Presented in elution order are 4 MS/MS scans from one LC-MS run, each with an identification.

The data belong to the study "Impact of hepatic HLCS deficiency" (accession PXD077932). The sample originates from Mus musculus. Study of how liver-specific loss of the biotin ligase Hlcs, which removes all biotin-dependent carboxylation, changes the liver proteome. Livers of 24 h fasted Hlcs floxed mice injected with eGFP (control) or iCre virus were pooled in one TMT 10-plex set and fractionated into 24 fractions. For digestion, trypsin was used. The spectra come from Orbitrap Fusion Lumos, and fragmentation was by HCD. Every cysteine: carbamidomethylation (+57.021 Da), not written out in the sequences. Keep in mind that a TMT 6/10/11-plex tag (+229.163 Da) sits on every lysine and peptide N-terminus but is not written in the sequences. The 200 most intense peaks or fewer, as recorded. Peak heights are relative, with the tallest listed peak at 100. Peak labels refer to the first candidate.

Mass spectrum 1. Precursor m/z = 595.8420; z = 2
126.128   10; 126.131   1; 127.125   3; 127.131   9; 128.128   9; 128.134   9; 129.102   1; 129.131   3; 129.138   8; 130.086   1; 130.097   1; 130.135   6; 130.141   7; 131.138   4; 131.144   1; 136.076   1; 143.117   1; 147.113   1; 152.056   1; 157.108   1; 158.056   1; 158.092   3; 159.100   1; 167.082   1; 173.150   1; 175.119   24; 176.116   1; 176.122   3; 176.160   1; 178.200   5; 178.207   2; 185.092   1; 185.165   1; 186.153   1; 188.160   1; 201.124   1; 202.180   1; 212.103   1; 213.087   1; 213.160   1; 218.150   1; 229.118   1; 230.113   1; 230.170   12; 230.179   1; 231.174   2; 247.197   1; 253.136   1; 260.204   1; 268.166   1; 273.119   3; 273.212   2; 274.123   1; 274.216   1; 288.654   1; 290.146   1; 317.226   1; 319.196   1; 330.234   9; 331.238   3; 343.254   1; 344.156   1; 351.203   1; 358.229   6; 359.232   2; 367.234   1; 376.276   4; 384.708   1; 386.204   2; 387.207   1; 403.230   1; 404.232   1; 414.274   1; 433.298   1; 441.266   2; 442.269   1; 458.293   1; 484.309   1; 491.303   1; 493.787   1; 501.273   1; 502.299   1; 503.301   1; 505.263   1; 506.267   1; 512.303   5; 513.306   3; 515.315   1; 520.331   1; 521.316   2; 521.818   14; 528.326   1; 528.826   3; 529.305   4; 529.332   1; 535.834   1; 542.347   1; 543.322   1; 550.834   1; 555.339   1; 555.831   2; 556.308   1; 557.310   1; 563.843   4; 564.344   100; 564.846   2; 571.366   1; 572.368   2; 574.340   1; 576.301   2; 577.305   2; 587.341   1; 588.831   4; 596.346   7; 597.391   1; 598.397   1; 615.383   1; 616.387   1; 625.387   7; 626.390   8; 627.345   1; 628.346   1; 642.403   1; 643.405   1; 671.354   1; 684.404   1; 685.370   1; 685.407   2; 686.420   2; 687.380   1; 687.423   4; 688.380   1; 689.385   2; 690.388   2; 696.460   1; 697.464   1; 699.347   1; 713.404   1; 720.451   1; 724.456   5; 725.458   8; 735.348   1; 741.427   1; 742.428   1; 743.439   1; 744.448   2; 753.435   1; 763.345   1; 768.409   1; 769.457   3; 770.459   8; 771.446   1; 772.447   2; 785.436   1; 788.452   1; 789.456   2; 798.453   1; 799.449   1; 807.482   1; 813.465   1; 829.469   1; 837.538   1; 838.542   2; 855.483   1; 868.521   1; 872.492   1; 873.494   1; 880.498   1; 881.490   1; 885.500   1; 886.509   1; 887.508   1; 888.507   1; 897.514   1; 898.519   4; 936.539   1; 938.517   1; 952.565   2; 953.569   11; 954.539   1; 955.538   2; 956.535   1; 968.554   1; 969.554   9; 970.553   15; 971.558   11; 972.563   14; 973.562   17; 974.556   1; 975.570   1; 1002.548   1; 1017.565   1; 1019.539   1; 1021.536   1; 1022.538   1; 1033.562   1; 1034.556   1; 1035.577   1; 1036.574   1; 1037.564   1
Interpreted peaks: [(175.119, "y1 +R"), (290.146, "y2 +D"), (403.230, "y3 +L"), (502.299, "y4 +V"), (615.383, "y5 +L"), (686.420, "y6 +A"), (358.229, "b1 +Q"), (505.263, "b2 +M[+15.9949]"), (576.301, "b3 +A"), (689.385, "b4 +L"), (788.452, "b5 +V"), (157.108, "y1-H2O"), (158.092, "y1-NH3"), (273.119, "y2-NH3"), (386.204, "y3-NH3"), (769.457, "y7-CH4SO"), (441.266, "b2-CH4SO"), (512.303, "b3-CH4SO"), (625.387, "b4-CH4SO"), (724.456, "b5-CH4SO"), (837.538, "b6-CH4SO"), (952.565, "b7-CH4SO"), (330.234, "a1"), (563.843, "precursor-CH4SO++"), (230.170, "whole tag"), (126.128, "tag reporter"), (126.131, "tag reporter"), (127.125, "tag reporter"), (127.131, "tag reporter"), (128.128, "tag reporter"), (128.134, "tag reporter"), (129.131, "tag reporter"), (129.138, "tag reporter"), (130.135, "tag reporter"), (130.141, "tag reporter"), (131.138, "tag reporter"), (131.144, "tag reporter"), (176.122, "y1 isotope"), (231.174, "whole tag isotope"), (274.123, "y2-NH3 isotope"), (331.238, "a1 isotope"), (359.232, "b1 isotope"), (404.232, "y3 isotope"), (503.301, "y4 isotope"), (513.306, "b3-CH4SO isotope"), (577.305, "b3 isotope")]
Assignment: QM[+15.9949]ALVLDR
Probability: 0.99
Intensity explained: 34%
Order not fixed by the main ion series: none

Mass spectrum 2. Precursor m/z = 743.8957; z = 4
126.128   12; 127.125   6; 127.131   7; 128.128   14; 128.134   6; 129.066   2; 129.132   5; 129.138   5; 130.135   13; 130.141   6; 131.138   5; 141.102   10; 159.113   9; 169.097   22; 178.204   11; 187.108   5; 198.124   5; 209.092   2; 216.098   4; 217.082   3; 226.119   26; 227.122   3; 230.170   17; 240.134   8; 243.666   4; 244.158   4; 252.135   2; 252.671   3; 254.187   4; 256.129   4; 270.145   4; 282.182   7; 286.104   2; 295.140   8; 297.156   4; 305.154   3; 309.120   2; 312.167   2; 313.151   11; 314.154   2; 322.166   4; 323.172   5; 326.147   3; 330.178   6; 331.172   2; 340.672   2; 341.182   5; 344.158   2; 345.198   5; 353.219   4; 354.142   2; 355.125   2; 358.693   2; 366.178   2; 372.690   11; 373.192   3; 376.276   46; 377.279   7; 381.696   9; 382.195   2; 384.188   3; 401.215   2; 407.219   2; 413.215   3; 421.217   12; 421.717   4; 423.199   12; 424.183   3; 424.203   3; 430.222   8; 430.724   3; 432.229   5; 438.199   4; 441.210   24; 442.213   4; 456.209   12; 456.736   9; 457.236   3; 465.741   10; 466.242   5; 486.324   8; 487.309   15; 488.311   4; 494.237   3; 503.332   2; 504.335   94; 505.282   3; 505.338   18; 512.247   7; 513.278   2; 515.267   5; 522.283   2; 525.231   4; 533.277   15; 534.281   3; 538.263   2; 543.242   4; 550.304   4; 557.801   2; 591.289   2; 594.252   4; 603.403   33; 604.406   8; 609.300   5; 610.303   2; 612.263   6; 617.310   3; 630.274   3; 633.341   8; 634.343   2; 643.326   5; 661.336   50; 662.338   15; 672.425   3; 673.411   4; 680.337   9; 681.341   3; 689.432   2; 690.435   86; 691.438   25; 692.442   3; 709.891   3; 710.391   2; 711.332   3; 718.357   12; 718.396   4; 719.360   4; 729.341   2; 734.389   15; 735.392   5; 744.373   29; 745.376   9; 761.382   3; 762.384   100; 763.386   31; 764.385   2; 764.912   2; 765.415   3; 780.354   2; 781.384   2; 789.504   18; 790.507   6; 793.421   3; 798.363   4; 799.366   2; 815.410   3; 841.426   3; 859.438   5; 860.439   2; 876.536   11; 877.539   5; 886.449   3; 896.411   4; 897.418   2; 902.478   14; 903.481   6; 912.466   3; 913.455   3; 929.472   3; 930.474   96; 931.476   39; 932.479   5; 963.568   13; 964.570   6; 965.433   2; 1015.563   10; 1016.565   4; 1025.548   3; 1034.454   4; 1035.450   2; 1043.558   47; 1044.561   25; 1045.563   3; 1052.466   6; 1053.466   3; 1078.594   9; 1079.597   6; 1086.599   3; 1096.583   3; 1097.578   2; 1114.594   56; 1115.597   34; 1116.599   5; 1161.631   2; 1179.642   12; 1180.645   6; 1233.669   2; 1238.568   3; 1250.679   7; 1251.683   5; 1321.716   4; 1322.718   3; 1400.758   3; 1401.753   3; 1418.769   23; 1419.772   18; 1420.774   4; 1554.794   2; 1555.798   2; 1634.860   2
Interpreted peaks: [(376.276, "y1 +K"), (504.335, "y2 +Q"), (252.671, "y2++"), (603.403, "y3 +V"), (690.435, "y4 +S"), (789.504, "y5 +V"), (876.536, "y6 +S"), (963.568, "y7 +S"), (1078.594, "y8 +D"), (1179.642, "y9 +T"), (1250.679, "y10 +A"), (1321.716, "y11 +A"), (1418.769, "y12 +P"), (709.891, "y12++"), (345.198, "b1 +D"), (432.229, "b2 +S"), (533.277, "b3 +T"), (661.336, "b4 +Q"), (762.384, "b5 +T"), (859.438, "b6 +P"), (930.474, "b7 +A"), (1043.558, "b8 +I"), (1114.594, "b9 +A"), (1554.794, "b13"), (486.324, "y2-H2O"), (487.309, "y2-NH3"), (244.158, "y2-NH3++"), (672.425, "y4-H2O"), (673.411, "y4-NH3"), (1161.631, "y9-H2O"), (1400.758, "y12-H2O"), (764.912, "y13-H2O++"), (515.267, "b3-H2O"), (643.326, "b4-H2O"), (841.426, "b6-H2O"), (912.466, "b7-H2O"), (913.455, "b7-NH3"), (1025.548, "b8-H2O"), (1096.583, "b9-H2O"), (505.282, "a3"), (633.341, "a4"), (734.389, "a5"), (902.478, "a7"), (1015.563, "a8"), (1086.599, "a9"), (141.102, "internal PA-CO"), (159.113, "internal SV-CO"), (169.097, "internal PA"), (187.108, "internal SV"), (198.124, "internal PQ-CO"), (216.098, "internal QS"), (217.082, "internal TD"), (226.119, "internal PQ"), (240.134, "internal PAA"), (252.135, "internal TPA-H2O"), (270.145, "internal TPA"), (282.182, "internal PAI"), (295.140, "internal PQS-H2O"), (297.156, "internal APQ"), (313.151, "internal PQS"), (326.147, "internal QSQ-H2O"), (341.182, "internal PAAT"), (344.158, "internal QSQ"), (353.219, "internal PAIA"), (384.188, "internal APQS"), (441.210, "internal PQSQ"), (456.209, "internal PAATD"), (538.263, "internal PQSQP"), (543.242, "internal PAATDS"), (609.300, "internal PQSQPA"), (230.170, "whole tag"), (126.128, "tag reporter"), (127.125, "tag reporter"), (127.131, "tag reporter"), (128.128, "tag reporter"), (128.134, "tag reporter"), (129.132, "tag reporter"), (129.138, "tag reporter"), (130.135, "tag reporter"), (130.141, "tag reporter"), (131.138, "tag reporter"), (227.122, "internal PQ isotope"), (314.154, "internal PQS isotope"), (377.279, "y1 isotope"), (442.213, "internal PQSQ isotope"), (488.311, "y2-NH3 isotope"), (505.338, "y2 isotope"), (534.281, "b3 isotope"), (604.406, "y3 isotope"), (610.303, "internal PQSQPA isotope"), (634.343, "a4 isotope"), (662.338, "b4 isotope"), (691.438, "y4 isotope"), (692.442, "y4 2nd isotope"), (710.391, "y12++ isotope"), (735.392, "a5 isotope"), (763.386, "b5 isotope"), (764.385, "b5 2nd isotope"), (765.415, "y13-H2O++ isotope"), (790.507, "y5 isotope"), (860.439, "b6 isotope"), (877.539, "y6 isotope"), (903.481, "a7 isotope"), (931.476, "b7 isotope"), (932.479, "b7 2nd isotope"), (964.570, "y7 isotope"), (1016.565, "a8 isotope"), (1044.561, "b8 isotope"), (1045.563, "b8 2nd isotope"), (1079.597, "y8 isotope"), (1097.578, "b9-H2O isotope"), (1115.597, "b9 isotope"), (1116.599, "b9 2nd isotope"), (1180.645, "y9 isotope"), (1251.683, "y10 isotope"), (1322.718, "y11 isotope"), (1401.753, "y12-H2O isotope"), (1419.772, "y12 isotope"), (1420.774, "y12 2nd isotope"), (1555.798, "b13 isotope")]
Assignment: DSTQTPAIAPQSQPAATDSSVSVQK
Probability: 0.99
Intensity explained: 81%
Order not fixed by the main ion series: P10-Q13

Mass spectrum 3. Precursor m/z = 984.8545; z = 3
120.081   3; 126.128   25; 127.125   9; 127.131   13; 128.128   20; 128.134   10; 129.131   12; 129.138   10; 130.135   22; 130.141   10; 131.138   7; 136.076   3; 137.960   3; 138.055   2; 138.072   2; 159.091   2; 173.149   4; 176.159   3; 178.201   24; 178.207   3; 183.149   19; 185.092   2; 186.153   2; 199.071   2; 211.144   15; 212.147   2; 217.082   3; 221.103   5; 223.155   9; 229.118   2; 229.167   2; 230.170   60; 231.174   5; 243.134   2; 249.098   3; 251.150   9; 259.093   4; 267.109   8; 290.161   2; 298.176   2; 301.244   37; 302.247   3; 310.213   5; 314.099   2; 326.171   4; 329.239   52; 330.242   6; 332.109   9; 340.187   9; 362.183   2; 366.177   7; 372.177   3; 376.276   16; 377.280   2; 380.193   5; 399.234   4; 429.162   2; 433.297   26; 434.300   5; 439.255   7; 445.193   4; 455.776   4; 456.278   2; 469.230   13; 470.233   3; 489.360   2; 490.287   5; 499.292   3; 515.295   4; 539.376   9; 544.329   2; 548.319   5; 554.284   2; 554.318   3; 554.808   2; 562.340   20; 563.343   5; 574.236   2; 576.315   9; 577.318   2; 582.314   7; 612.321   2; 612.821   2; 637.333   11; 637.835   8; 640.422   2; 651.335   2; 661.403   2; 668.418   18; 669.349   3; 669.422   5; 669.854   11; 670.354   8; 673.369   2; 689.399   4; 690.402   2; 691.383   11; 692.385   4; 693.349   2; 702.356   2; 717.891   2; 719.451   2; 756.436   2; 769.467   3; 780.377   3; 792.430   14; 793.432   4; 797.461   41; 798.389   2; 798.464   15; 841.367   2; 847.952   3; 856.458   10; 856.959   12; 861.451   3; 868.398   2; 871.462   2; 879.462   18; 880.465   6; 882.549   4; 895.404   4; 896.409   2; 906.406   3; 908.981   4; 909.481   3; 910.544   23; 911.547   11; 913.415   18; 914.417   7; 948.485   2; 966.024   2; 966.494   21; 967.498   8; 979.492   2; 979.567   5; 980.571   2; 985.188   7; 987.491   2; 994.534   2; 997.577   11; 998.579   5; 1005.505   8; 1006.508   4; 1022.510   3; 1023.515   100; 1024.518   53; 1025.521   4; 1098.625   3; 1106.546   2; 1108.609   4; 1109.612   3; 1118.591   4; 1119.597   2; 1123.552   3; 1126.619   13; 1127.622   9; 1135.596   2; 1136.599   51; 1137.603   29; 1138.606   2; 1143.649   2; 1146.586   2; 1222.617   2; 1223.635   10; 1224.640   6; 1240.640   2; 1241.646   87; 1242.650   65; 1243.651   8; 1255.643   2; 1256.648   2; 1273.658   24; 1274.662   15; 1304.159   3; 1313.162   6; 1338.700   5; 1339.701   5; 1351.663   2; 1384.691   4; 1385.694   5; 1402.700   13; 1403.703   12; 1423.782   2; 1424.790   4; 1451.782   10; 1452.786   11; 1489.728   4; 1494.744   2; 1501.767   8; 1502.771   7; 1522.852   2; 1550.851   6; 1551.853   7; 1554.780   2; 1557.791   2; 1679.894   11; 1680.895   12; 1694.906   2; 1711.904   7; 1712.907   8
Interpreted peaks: [(376.276, "y1 +K"), (433.297, "y2 +G"), (562.340, "y3 +E"), (691.383, "y4 +E"), (792.430, "y5 +T"), (879.462, "y6 +S"), (966.494, "y7 +S"), (1023.515, "y8 +G"), (1136.599, "y9 +L"), (1273.658, "y10 +H"), (637.333, "y10++"), (1402.700, "y11 +E"), (1501.767, "y12 +V"), (1711.904, "y14 +PI"), (856.458, "y14++"), (329.239, "b1 +V"), (539.376, "b3 +PL"), (668.418, "b4 +E"), (797.461, "b5 +E"), (910.544, "b6 +L"), (997.577, "b7 +S"), (1126.619, "b8 +E"), (1241.646, "b9 +D"), (1338.700, "b10 +P"), (1451.782, "b11 +I"), (1550.851, "b12 +V"), (1679.894, "b13 +E"), (908.981, "b14++ +H"), (544.329, "y3-H2O"), (673.369, "y4-H2O"), (861.451, "y6-H2O"), (948.485, "y7-H2O"), (1005.505, "y8-H2O"), (1118.591, "y9-H2O"), (1255.643, "y10-H2O"), (1384.691, "y11-H2O"), (1304.159, "y22-NH3++"), (979.567, "b7-H2O"), (1108.609, "b8-H2O"), (1223.635, "b9-H2O"), (301.244, "a1"), (640.422, "a4"), (769.467, "a5"), (882.549, "a6"), (1098.625, "a8"), (1423.782, "a11"), (1522.852, "a12"), (183.149, "internal PL-CO"), (199.071, "internal SE-H2O"), (211.144, "internal PL"), (217.082, "internal SE"), (223.155, "internal HL-CO"), (229.118, "internal VE"), (243.134, "internal LE"), (249.098, "internal EH-H2O"), (251.150, "internal HL"), (259.093, "internal EE"), (267.109, "internal EH"), (310.213, "internal PIV"), (314.099, "internal SED-H2O"), (326.171, "internal DPI"), (332.109, "internal SED"), (340.187, "internal PLE"), (362.183, "internal EHL-H2O"), (366.177, "internal VEH"), (372.177, "internal LEE"), (380.193, "internal EHL"), (429.162, "internal SEDP"), (439.255, "internal PIVE"), (445.193, "internal LSED"), (469.230, "internal PLEE"), (576.315, "internal PIVEH"), (582.314, "internal PLEEL"), (669.349, "internal PLEELS"), (689.399, "internal PIVEHL"), (230.170, "whole tag"), (126.128, "tag reporter"), (127.125, "tag reporter"), (127.131, "tag reporter"), (128.128, "tag reporter"), (128.134, "tag reporter"), (129.131, "tag reporter"), (129.138, "tag reporter"), (130.135, "tag reporter"), (130.141, "tag reporter"), (131.138, "tag reporter"), (212.147, "internal PL isotope"), (231.174, "whole tag isotope"), (302.247, "a1 isotope"), (330.242, "b1 isotope"), (377.280, "y1 isotope"), (434.300, "y2 isotope"), (470.233, "internal PLEE isotope"), (563.343, "y3 isotope"), (577.318, "internal PIVEH isotope"), (637.835, "y10++ isotope"), (669.422, "b4 isotope"), (690.402, "internal PIVEHL isotope"), (692.385, "y4 isotope"), (793.432, "y5 isotope"), (798.464, "b5 isotope"), (856.959, "y14++ isotope"), (880.465, "y6 isotope"), (909.481, "b14++ isotope"), (911.547, "b6 isotope"), (967.498, "y7 isotope"), (980.571, "b7-H2O isotope"), (998.579, "b7 isotope"), (1006.508, "y8-H2O isotope"), (1024.518, "y8 isotope"), (1025.521, "y8 2nd isotope"), (1109.612, "b8-H2O isotope"), (1119.597, "y9-H2O isotope"), (1127.622, "b8 isotope"), (1137.603, "y9 isotope"), (1138.606, "y9 2nd isotope"), (1224.640, "b9-H2O isotope"), (1242.650, "b9 isotope"), (1243.651, "b9 2nd isotope"), (1256.648, "y10-H2O isotope"), (1274.662, "y10 isotope"), (1339.701, "b10 isotope"), (1385.694, "y11-H2O isotope"), (1403.703, "y11 isotope"), (1452.786, "b11 isotope"), (1502.771, "y12 isotope"), (1551.853, "b12 isotope"), (1680.895, "b13 isotope"), (1712.907, "y14 isotope")]
Assignment: VPLEELSEDPIVEHLGSSTEEGK
Probability: 0.99
Intensity explained: 86%
Order not fixed by the main ion series: P2-L3

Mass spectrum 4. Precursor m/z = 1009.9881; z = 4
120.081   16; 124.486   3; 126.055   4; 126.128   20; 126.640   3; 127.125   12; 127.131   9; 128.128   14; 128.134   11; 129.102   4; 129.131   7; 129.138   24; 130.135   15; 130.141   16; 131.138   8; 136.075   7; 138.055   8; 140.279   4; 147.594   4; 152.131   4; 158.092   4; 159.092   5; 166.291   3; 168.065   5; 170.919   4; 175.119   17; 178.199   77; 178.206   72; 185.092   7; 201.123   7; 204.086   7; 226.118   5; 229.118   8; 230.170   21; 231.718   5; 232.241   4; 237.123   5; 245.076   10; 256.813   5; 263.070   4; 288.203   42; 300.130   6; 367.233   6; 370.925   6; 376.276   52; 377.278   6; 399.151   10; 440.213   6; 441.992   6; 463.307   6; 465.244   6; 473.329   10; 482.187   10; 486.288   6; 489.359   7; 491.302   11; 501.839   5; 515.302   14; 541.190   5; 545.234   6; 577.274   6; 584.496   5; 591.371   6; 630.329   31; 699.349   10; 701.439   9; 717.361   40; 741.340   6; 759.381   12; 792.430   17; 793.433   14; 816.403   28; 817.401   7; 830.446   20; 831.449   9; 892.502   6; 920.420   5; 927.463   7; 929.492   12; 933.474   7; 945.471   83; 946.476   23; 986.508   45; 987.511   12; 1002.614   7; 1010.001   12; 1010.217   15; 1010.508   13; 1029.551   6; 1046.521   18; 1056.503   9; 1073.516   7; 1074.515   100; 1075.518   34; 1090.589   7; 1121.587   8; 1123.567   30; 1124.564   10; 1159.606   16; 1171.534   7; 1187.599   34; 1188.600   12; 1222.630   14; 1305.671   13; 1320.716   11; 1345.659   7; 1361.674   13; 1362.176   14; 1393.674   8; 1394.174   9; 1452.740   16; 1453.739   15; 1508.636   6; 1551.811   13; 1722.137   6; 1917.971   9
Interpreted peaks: [(175.119, "y1 +R"), (288.203, "y2 +L"), (759.381, "y6"), (816.403, "y7 +G"), (929.492, "y8 +I"), (465.244, "y8++"), (986.508, "y9 +G"), (1123.567, "y10 +H"), (1222.630, "y11 +V"), (933.474, "y16++"), (515.302, "b3 +GID"), (630.329, "b4 +D"), (717.361, "b5 +S"), (830.446, "b6 +L"), (945.471, "b7 +D"), (1074.515, "b8 +E"), (1187.599, "b9 +I"), (158.092, "y1-NH3"), (1305.671, "y12-CH4SO"), (1452.740, "y13-CH4SO"), (1551.811, "y14-CH4SO"), (699.349, "b5-H2O"), (927.463, "b7-H2O"), (1056.503, "b8-H2O"), (1046.521, "a8"), (1159.606, "a9"), (201.123, "internal SL"), (226.118, "internal PQ"), (229.118, "internal ID"), (245.076, "internal DE"), (367.233, "internal IGPV"), (399.151, "internal PDGE"), (440.213, "internal PQVD"), (577.274, "internal PQVDH"), (120.081, "imm. F"), (230.170, "whole tag"), (126.128, "tag reporter"), (127.125, "tag reporter"), (127.131, "tag reporter"), (128.128, "tag reporter"), (128.134, "tag reporter"), (129.131, "tag reporter"), (129.138, "tag reporter"), (130.135, "tag reporter"), (130.141, "tag reporter"), (131.138, "tag reporter"), (817.401, "y7 isotope"), (831.449, "b6 isotope"), (946.476, "b7 isotope"), (987.511, "y9 isotope"), (1075.518, "b8 isotope"), (1124.564, "y10 isotope"), (1188.600, "b9 isotope"), (1453.739, "y13-CH4SO isotope")]
Assignment: GIDDSLDEIPDGEM[+15.9949]PQVDHLVFM[+15.9949]VHGIGPVCDLR
Probability: 0.90
Intensity explained: 62%
Order not fixed by the main ion series: G1-D3, P10-D18, H19-M23, P29-D32